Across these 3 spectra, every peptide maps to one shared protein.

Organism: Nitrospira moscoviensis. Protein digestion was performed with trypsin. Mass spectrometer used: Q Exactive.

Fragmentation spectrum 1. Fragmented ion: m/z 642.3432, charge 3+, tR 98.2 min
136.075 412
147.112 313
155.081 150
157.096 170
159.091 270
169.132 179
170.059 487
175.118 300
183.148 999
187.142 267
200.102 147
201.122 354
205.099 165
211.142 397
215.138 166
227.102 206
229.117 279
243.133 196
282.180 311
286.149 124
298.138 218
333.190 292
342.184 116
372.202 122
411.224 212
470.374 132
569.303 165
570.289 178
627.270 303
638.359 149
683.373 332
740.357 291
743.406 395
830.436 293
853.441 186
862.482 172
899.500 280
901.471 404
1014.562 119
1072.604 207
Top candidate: AGAQELLMPIASPAELWK [0.99]
Labelled peaks: 147.112 y1, 159.091 Imm-W, 200.102 b3, 282.180 internal PIA, 298.138 internal PAE, 333.190 y2, 342.184 internal LMP, 372.202 y6++, 411.224 internal PAEL, 570.289 b6, 683.373 b7, 743.406 y6, 830.436 y7, 901.471 y8, 1014.562 y9
Probably mixed in: ERPEDIIPLAEQFVLR/3 at m/z 642.35, with 175.118 y1, 286.149 b2, 627.270 b5, 740.357 b6, 853.441 b7, 1072.604 y9

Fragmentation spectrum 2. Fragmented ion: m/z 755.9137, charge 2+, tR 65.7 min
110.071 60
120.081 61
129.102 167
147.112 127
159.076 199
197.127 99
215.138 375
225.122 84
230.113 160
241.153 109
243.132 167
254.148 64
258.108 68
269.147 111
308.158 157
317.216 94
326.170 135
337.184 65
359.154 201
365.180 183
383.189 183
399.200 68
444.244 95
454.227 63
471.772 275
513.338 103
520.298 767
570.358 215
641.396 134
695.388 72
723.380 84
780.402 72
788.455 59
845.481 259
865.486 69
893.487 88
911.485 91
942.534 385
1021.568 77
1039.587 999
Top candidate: ELTGAPPGFAGPVGLK [0.99]
Labelled peaks: 120.081 Imm-F, 129.102 y1-H2O, 147.112 y1, 159.076 internal TG, 197.127 internal PV, 215.138 a2, 225.122 b2-H2O, 230.113 internal TGA, 243.132 b2, 254.148 internal GPV, 317.216 y3, 326.170 b3-H2O, 383.189 b4-H2O, 399.200 internal PPGF, 454.227 b5-H2O, 471.772 y10++, 513.338 y5, 520.298 y11++, 570.358 y6, 641.396 y7, 788.455 y8, 845.481 y9, 942.534 y10, 1039.587 y11

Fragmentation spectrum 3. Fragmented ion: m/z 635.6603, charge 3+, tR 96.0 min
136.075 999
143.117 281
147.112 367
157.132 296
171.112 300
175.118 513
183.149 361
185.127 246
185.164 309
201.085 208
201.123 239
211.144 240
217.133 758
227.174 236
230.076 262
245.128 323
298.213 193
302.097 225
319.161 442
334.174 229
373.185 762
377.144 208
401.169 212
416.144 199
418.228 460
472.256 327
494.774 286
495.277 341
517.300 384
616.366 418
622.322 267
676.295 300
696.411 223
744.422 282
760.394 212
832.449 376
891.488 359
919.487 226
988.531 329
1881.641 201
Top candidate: FNDADLIGAPFQVVVGDK [0.99]
Labelled peaks: 147.112 y1, 298.213 internal VVV, 302.097 internal DAD, 319.161 y3, 373.185 internal PFQ, 377.144 b3, 418.228 y4, 472.256 internal PFQV, 494.774 y9++, 495.277 y9++ iso1, 517.300 y5, 616.366 y6, 676.295 b6, 744.422 y7, 891.488 y8, 988.531 y9

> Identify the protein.
Proline--tRNA ligase (proS, A0A0K2GAC6).

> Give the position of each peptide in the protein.
AGAQELLMPIASPAELWK (64-81), ELTGAPPGFAGPVGLK (324-339), FNDADLIGAPFQVVVGDK (513-530).

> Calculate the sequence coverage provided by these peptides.
52 of its 567 residues (9%).